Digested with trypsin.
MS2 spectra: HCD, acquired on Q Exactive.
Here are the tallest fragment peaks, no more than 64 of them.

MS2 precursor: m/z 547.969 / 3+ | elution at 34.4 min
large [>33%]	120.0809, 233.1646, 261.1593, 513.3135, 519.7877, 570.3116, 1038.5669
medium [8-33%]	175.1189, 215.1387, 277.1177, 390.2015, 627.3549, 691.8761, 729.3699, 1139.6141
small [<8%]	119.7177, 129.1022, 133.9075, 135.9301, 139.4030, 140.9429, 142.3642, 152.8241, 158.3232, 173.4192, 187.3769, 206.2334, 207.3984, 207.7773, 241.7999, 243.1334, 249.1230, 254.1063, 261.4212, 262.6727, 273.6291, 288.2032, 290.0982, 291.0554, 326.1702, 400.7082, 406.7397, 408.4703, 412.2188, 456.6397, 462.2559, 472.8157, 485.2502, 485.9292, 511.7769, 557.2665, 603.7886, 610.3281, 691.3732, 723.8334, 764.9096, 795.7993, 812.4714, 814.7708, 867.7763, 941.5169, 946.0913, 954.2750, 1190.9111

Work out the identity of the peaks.
120.0809 = imm(F) | 175.1189 = y1 | 215.1387 = int IT | 233.1646 = a2 | 243.1334 = int EI | 249.1230 = int FE-CO | 261.1593 = b2 | 277.1177 = int FE | 288.2032 = y2 | 390.2015 = b3 | 406.7397 = y6^2+ | 412.2188 = int PEK[Carbamidomethyl] | 462.2559 = y7-H2O^2+ | 513.3135 = y4 | 519.7877 = y8^2+ | 570.3116 = y9^2+ | 610.3281 = y5-NH3 | 627.3549 = y5 | 691.3732 = y11^2+ | 764.9096 = y12^2+ | 812.4714 = y6 | 941.5169 = y7 | 1038.5669 = y8 | 1139.6141 = y9

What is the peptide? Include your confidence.
LFEITPEK[Carbamidomethyl]NPQLR (0.90)

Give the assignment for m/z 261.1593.
m/z 261.1593 is due to b2, that is, the first 2 residues (LF), charge 1+.

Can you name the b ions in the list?
b2 and b3.

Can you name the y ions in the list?
y1, y2, y4, y5, y6, y7, y8, y9, y11 and y12.